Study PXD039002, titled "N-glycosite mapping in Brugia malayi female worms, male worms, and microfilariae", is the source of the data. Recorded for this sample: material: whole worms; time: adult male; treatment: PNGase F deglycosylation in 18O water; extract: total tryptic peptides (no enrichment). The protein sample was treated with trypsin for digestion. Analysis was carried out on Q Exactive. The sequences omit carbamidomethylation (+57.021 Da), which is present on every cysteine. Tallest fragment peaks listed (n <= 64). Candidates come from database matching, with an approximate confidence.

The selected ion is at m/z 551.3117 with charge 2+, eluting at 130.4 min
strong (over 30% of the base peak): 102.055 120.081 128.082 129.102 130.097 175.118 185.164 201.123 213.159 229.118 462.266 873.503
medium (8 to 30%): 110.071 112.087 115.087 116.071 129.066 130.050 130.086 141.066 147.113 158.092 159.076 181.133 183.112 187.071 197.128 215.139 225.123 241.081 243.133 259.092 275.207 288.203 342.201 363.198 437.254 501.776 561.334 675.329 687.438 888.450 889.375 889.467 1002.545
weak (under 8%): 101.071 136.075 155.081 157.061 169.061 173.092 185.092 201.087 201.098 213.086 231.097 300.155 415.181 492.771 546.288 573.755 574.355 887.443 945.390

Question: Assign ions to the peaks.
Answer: 102.055 = immonium E, 129.102 = y1-H2O, 130.086 = y1-NH3, 147.113 = y1, 201.123 = a2, 229.118 = b2, 275.207 = y2, 300.155 = internal GEI, 415.181 = b4, 437.254 = y8²⁺, 492.771 = y9-H2O²⁺, 501.776 = y9²⁺, 574.355 = y5, 687.438 = y6, 873.503 = y8, 1002.545 = y9

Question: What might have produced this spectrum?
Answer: VEGEIDALKK
How sure: 99%